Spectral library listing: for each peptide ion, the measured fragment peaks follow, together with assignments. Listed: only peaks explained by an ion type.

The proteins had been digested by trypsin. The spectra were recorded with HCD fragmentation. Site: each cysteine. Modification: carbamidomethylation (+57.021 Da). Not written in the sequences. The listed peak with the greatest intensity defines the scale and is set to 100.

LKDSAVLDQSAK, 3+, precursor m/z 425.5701
<pre>
101.071 (5) <Imm-Q>
129.103 (100) <y1-H2O>
130.087 (28) <y1-NH3>
147.113 (47) <y1>
201.124 (50) <y2-NH3>
218.150 (12) <y2>
258.145 (12) <b5++>
305.182 (14) <y3>
357.213 (11) <b3>
402.200 (4) <internal-KDSA>
416.214 (11) <y4-NH3>
433.241 (14) <y4>
515.284 (16) <b5>
548.268 (32) <y5>
661.353 (19) <y6>
</pre>
Chance of being right: 0.99

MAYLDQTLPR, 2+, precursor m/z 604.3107
<pre>
101.071 (7) <Imm-Q>
104.053 (16) <Imm-M>
136.076 (100) <Imm-Y>
175.090 (39) <a2>
175.119 (26) <y1>
203.085 (41) <b2>
207.113 (8) <internal-AY-CO>
235.108 (8) <internal-AY>
249.161 (28) <internal-YL-CO>
255.146 (14) <y2-NH3>
272.172 (36) <y2>
277.155 (8) <internal-YL>
357.177 (5) <internal-LDQ>
366.149 (24) <b3>
385.257 (16) <y3>
486.304 (17) <y4>
596.353 (6) <y5-H2O>
597.338 (7) <y5-NH3>
614.363 (51) <y5>
729.390 (88) <y6>
842.474 (63) <y7>
1005.538 (50) <y8>
1076.574 (24) <y9>
</pre>
Chance of being right: 0.99